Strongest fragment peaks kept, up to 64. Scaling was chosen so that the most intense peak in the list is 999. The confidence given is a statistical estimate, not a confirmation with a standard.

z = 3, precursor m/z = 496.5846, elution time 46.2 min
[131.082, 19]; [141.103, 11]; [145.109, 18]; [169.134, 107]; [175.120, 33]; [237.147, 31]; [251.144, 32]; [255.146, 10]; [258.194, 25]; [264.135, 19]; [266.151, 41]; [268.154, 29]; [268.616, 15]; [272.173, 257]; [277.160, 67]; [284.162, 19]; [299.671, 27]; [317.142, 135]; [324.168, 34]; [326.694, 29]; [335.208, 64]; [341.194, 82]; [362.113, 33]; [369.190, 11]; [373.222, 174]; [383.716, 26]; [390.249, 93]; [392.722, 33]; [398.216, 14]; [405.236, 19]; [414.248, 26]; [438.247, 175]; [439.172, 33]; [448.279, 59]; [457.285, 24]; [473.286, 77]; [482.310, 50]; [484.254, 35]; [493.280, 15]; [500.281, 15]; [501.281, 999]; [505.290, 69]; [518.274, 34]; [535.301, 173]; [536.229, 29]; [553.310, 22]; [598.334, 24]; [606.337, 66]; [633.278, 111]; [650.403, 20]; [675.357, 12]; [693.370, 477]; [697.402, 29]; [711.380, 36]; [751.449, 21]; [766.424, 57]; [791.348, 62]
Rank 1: [iTRAQ4plex]-LDQPVSAPPS[Phospho]PR
How sure: 99%
Could also be: none
Elemental formula: C59[13C]3H103N17[15N]O22P; Precursor error: +1.1 ppm; Share of listed intensity explained: 76%; Bond coverage: 10 of 11; Taxon: Homo sapiens; Neutral mass: 1486.732 Da; Order taken from the database: S6-A7
Assigned peaks:
[131.082, 19] "?"; [141.103, 11] "?"; [145.109, 18] "intact tag"; [169.134, 107] "?"; [175.120, 33] "y1"; [237.147, 31] "?"; [251.144, 32] "?"; [255.146, 10] "y2-NH3"; [258.194, 25] "b1"; [264.135, 19] "?"; [266.151, 41] "int APP"; [268.154, 29] "y5-H3PO4 2+"; [268.616, 15] "y4 2+"; [272.173, 257] "y2"; [277.160, 67] "?"; [284.162, 19] "int PVS"; [299.671, 27] "?"; [317.142, 135] "y5 2+"; [324.168, 34] "?"; [326.694, 29] "?"; [335.208, 64] "?"; [341.194, 82] "y3-H3PO4"; [362.113, 33] "int PPS[Phospho]"; [369.190, 11] "?"; [373.222, 174] "b2"; [383.716, 26] "?"; [390.249, 93] "?"; [392.722, 33] "?"; [398.216, 14] "?"; [405.236, 19] "?"; [414.248, 26] "?"; [438.247, 175] "y4-H3PO4"; [439.172, 33] "y3"; [448.279, 59] "?"; [457.285, 24] "?"; [473.286, 77] "a3"; [482.310, 50] "?"; [484.254, 35] "b3-NH3"; [493.280, 15] "?"; [500.281, 15] "?"; [501.281, 999] "b3"; [505.290, 69] "?"; [518.274, 34] "?"; [535.301, 173] "y5-H3PO4"; [536.229, 29] "y4"; [553.310, 22] "?"; [598.334, 24] "b4"; [606.337, 66] "y6-H3PO4"; [633.278, 111] "y5"; [650.403, 20] "?"; [675.357, 12] "?"; [693.370, 477] "y7-H3PO4"; [697.402, 29] "b5"; [711.380, 36] "?"; [751.449, 21] "?"; [766.424, 57] "b6-H2O"; [791.348, 62] "y7"

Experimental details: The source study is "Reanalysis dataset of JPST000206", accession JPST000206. The sample is from Homo sapiens. Quantitative phosphoproteomics comparing a metastatic clone of the colorectal cancer cell line HCT116 with its non-metastatic parent clone. Sample conditions: strain: HCT116; material: cells; extract: IMAC phosphopeptide enrichment; itraq mix: metastatic clone (116, 117) and non-metastatic parent clone (114, 115). Proteolytic enzyme: trypsin. The data come from LTQ Orbitrap Velos.